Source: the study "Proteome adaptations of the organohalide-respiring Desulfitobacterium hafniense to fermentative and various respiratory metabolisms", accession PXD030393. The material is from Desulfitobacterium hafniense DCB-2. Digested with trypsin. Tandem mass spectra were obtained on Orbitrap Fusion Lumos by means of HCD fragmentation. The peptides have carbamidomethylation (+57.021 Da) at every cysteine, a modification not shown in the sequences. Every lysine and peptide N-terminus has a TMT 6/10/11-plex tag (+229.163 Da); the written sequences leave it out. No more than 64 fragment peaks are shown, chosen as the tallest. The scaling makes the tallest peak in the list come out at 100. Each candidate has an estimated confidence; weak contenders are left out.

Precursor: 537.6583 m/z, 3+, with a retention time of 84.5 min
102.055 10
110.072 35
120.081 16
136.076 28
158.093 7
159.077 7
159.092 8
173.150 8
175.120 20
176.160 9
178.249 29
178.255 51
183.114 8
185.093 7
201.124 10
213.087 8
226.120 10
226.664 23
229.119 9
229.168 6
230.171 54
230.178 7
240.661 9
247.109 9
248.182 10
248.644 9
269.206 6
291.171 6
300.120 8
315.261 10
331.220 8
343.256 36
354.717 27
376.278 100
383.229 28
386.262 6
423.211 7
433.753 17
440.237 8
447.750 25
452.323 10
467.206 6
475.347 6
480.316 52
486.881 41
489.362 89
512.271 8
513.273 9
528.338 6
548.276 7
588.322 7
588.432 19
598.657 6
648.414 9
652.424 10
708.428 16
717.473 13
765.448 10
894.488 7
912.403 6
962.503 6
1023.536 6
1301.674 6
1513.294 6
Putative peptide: LHLDGEEVLK
Certainty: high, 99%
Other contenders: nothing close
Modifications: only the fixed ones
Theoretical neutral mass: 1609.9445 Da
Error: +5.3 ppm
Explained intensity: 55%
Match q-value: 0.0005
Protein match: Type I-B CRISPR-associated protein Cas8b/Csh1 (Dhaf_3939, B8FSG5)
Location: 206-215
Protein's organism: Desulfitobacterium hafniense
Measured neutral mass: 1609.953 Da
Termini: one end was not made by the enzyme
Stretches of unproven order: L3-D4
Fragment annotation:
102.055 10 immonium E
110.072 35 immonium H
120.081 16 n/a
136.076 28 n/a
158.093 7 n/a
159.077 7 n/a
159.092 8 n/a
173.150 8 n/a
175.120 20 n/a
176.160 9 n/a
178.249 29 n/a
178.255 51 n/a
183.114 8 n/a
185.093 7 n/a
201.124 10 int(LD-CO)
213.087 8 n/a
226.120 10 n/a
226.664 23 n/a
229.119 9 int(LD)
229.168 6 n/a
230.171 54 intact tag
230.178 7 n/a
240.661 9 b2++
247.109 9 n/a
248.182 10 n/a
248.644 9 n/a
269.206 6 n/a
291.171 6 n/a
300.120 8 n/a
315.261 10 a1
331.220 8 n/a
343.256 36 b1
354.717 27 b4++
376.278 100 y1
383.229 28 b5++
386.262 6 n/a
423.211 7 n/a
433.753 17 n/a
440.237 8 n/a
447.750 25 b6++
452.323 10 a2
467.206 6 n/a
475.347 6 n/a
480.316 52 b2
486.881 41 n/a
489.362 89 y2
512.271 8 b7++
513.273 9 n/a
528.338 6 n/a
548.276 7 n/a
588.322 7 n/a
588.432 19 y3
598.657 6 n/a
648.414 9 n/a
652.424 10 n/a
708.428 16 b4
717.473 13 y4
765.448 10 b5
894.488 7 b6
912.403 6 n/a
962.503 6 n/a
1023.536 6 b7
1301.674 6 n/a
1513.294 6 n/a